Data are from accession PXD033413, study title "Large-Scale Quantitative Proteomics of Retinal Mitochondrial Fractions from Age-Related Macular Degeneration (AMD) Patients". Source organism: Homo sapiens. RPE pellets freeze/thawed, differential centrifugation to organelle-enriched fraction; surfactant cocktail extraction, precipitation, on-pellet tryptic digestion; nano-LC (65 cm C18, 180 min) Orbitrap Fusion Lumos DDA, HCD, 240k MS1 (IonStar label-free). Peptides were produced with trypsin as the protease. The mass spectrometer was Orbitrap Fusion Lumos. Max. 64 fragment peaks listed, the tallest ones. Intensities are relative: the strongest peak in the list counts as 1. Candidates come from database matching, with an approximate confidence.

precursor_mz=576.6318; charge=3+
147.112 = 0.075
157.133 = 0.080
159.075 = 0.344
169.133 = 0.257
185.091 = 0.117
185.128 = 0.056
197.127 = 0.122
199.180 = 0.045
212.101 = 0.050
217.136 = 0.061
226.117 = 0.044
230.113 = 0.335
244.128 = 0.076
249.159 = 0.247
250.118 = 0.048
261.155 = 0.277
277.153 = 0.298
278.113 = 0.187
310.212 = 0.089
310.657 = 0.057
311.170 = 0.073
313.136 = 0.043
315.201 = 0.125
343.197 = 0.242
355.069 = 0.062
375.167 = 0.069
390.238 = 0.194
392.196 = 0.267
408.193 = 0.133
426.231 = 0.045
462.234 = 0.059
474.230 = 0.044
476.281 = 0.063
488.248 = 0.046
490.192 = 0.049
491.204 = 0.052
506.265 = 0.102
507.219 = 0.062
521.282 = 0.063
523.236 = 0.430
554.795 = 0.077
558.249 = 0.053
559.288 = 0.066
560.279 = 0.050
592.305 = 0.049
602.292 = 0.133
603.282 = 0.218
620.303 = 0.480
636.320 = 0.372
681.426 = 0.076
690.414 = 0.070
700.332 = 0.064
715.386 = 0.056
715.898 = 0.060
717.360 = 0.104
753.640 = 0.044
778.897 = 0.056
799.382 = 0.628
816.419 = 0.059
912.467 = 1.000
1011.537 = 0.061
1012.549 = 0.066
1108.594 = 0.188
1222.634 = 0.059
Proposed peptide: SAAIYNPVIYIMMNK
Posterior probability: 0.99
Modifications: none; Molecular formula: C79H126N18O21S2; Precursor error: -2.9 ppm; Backbone bonds with an ion: 13 of 14; Measured neutral mass: 1726.874 Da
Fragment matches: 912.467 is y7, 799.382 is y6, 620.303 is b6, 523.236 is y4, 636.320 is y5, 159.075 is b2, 230.113 is b3, 277.153 is int IY, 261.155 is y2, 392.196 is y3, 169.133 is int PV-CO, 249.159 is int IY-CO, 343.197 is b4, 603.282 is b6-NH3, 390.238 is int IYI, 1108.594 is y9, 278.113 is int YN, 408.193 is int YIM, 602.292 is b6-H2O, 315.201 is a4, 197.127 is int PV, 717.360 is b7, 506.265 is b5, 310.212 is int PVI, 157.133 is int AI-CO, 554.795 is y9++, 244.128 is y2-NH3, 147.112 is y1, 311.170 is int NPV, 375.167 is y3-NH3, 1012.549 is y8 13C, 700.332 is b7-NH3, 521.282 is int IYIM, 1011.537 is y8, 1222.634 is y10, 462.234 is int AIYN, 816.419 is b8, 185.128 is int AI, 212.101 is b3-H2O, 592.305 is a6, 250.118 is int YN-CO, 488.248 is b5-H2O, 474.230 is int YNPV